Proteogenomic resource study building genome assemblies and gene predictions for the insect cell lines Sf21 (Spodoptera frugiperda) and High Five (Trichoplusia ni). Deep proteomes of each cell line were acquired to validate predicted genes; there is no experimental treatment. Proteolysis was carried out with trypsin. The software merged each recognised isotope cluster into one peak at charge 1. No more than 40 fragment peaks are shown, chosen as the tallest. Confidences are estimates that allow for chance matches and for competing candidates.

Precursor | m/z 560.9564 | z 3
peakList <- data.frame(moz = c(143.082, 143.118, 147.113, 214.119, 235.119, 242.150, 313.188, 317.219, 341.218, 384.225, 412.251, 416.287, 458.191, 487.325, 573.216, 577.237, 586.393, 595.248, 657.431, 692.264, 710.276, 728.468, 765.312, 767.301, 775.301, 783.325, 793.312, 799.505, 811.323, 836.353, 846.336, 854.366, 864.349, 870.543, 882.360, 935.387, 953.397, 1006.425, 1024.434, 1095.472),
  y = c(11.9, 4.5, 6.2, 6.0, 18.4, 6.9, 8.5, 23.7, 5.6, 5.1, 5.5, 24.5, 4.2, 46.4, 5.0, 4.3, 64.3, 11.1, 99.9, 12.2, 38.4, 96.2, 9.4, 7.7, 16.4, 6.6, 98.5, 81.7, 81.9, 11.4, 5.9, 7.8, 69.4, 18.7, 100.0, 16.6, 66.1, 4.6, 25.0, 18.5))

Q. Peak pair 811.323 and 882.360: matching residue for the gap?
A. With a residue mass of 71.037, alanine (A) matches the gap of 71.037.

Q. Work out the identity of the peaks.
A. {"147.113": "y1", "317.219": "y3", "416.287": "y4", "487.325": "y5", "586.393": "y6", "657.431": "y7", "728.468": "y8", "799.505": "y9", "870.543": "y10", "235.119": "b2", "595.248": "b6", "710.276": "b7", "811.323": "b8", "882.360": "b9", "953.397": "b10", "1024.434": "b11", "1095.472": "b12", "577.237": "b6-H2O", "692.264": "b7-H2O", "793.312": "b8-H2O", "864.349": "b9-H2O", "935.387": "b10-H2O", "1006.425": "b11-H2O", "783.325": "a8", "854.366": "a9", "143.082": "internal-AA", "214.119": "internal-AAA", "242.150": "internal-AAV", "313.188": "internal-AAAV", "341.218": "internal-AVAV", "458.191": "internal-PGTSD", "573.216": "internal-PGTSDD"}

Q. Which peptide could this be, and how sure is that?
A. HPGTSDDTAAAAVAVGLK, probability 0.99

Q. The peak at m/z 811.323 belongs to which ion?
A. The peak at m/z 811.323 comes from b8, that is, the first 8 residues (HPGTSDDT), charge 1+.